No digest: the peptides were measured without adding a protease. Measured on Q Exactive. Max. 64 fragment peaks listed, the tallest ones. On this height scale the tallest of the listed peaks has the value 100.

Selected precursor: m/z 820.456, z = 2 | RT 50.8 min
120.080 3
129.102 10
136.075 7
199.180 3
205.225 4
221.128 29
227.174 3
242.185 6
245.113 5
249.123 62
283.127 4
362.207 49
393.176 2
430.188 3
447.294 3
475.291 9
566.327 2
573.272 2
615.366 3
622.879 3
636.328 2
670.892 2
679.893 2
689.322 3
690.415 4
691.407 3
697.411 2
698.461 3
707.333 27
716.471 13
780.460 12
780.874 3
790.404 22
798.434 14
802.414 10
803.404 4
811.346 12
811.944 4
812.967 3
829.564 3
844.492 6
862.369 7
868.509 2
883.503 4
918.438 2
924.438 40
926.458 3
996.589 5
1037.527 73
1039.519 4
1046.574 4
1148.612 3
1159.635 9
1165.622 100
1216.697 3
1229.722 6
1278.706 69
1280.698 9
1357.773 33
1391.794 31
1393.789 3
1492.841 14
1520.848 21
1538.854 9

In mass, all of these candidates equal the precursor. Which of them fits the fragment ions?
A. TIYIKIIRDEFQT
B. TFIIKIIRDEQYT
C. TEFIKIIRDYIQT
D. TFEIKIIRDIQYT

B, namely TFIIKIIRDEQYT.

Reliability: 99%
Assignments:
* 120.080 = imm(F)
* 136.075 = imm(Y)
* 199.180 = int. II-CO
* 221.128 = a2
* 227.174 = int. II
* 242.185 = int. IK
* 249.123 = b2
* 283.127 = y2
* 362.207 = b3
* 393.176 = y3-H2O
* 447.294 = a4
* 475.291 = b4
* 615.366 = b10²⁺
* 698.461 = b6-H2O
* 716.471 = b6
* 811.944 = p-NH3²⁺
* 924.438 = y7
* 1037.527 = y8
* 1165.622 = y9
* 1229.722 = b10
* 1278.706 = y10
* 1357.773 = b11
* 1391.794 = y11
* 1520.848 = b12
* 1538.854 = y12